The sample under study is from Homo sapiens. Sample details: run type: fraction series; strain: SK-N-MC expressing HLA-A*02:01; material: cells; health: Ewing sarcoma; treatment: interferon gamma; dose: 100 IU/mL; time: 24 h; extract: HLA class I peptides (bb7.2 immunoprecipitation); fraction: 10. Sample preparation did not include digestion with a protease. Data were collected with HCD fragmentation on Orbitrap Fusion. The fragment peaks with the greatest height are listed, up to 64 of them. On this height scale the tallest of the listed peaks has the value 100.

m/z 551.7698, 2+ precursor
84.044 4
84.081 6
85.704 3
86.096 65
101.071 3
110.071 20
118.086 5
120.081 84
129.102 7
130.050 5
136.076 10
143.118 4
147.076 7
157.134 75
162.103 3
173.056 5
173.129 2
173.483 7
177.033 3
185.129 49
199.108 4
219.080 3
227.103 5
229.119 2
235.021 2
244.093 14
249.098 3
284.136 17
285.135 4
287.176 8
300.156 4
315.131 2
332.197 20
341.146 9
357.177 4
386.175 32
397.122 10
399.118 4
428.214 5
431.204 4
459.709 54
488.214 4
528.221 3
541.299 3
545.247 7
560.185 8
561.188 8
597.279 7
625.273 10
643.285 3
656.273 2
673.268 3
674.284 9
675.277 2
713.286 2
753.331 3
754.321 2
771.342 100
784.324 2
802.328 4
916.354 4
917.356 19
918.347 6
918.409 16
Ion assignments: 147.076 y1 | 284.136 y2 | 431.204 y3 | 545.247 y4 | 674.284 y5 | 771.342 y6 | 386.175 y6 2+ | 918.409 y7 | 459.709 y7 2+ | 185.129 b2 | 332.197 b3 | 130.050 y1-NH3 | 528.221 y4-NH3 | 656.273 y5-H2O | 753.331 y6-H2O | 754.321 y6-NH3 | 157.134 a2 | 199.108 internal PE-CO | 227.103 internal PE | 244.093 internal EN | 285.135 internal FH | 341.146 internal PEN | 488.214 internal FPEN | 625.273 internal PENFH | 84.044 immonium E-H2O | 86.096 immonium L/I | 101.071 immonium Q | 110.071 immonium H | 120.081 immonium F
Top candidate: ALFPENFHQ
Confidence in the match: confident, 99%
Modified residues: none; Chemical formula: C52H71N13O14; Calculated monoisotopic mass: 1101.5243 Da; Precursor error: +0.6 ppm; Matched intensity: 78%; Protein: COMM domain-containing protein 9 (COMMD9, Q9P000)